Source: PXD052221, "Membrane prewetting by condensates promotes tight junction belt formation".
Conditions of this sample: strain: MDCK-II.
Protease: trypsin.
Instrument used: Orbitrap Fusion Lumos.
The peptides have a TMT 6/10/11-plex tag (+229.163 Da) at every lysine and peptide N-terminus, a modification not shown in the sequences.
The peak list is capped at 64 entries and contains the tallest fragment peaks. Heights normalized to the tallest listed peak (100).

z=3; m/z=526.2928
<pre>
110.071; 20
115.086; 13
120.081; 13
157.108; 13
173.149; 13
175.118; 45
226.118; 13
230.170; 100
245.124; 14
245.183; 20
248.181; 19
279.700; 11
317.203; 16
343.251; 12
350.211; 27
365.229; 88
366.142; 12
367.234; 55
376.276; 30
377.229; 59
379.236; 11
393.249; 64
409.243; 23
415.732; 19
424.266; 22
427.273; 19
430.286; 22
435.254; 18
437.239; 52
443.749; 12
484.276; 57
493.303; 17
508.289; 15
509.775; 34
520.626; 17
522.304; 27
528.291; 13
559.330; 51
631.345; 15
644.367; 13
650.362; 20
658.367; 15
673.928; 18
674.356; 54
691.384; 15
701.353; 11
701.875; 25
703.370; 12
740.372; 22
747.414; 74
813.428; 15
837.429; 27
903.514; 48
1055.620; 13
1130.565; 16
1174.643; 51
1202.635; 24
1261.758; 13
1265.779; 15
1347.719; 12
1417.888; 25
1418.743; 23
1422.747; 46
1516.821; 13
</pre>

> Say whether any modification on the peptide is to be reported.
No reportable modification.

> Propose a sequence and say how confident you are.
SLEDRPQFISR
Chance of being right: 0.99

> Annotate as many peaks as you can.
230.170 [cleaved tag], 747.414 [y6], 674.356 [b4], 559.330 [b3], 1174.643 [a8], 903.514 [y7], 175.118 [y1], 509.775 [y8^2], 522.304 [y4], 701.875 [b10^2], 1202.635 [b8], 430.286 [b2], 650.362 [y5], 415.732 [b5^2], 317.203 [b1], 1130.565 [y9-NH3], 658.367 [b9^2], 813.428 [b5-NH3], 245.124 [y2-NH3], 120.081 [F immonium], 157.108 [y1-H2O], 528.291 [b7^2], 443.749 [y7-NH3^2]

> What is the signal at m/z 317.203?
The peak at m/z 317.203 is the ion b1, which here means the first residue (S), charge 1+.

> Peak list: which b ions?
b1, b2, b3, b4, b5, b7, b8, b9 and b10.

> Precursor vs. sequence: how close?
The mass error is -0.4 ppm, as the calculated m/z is 526.2930.

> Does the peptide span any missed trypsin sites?
None present.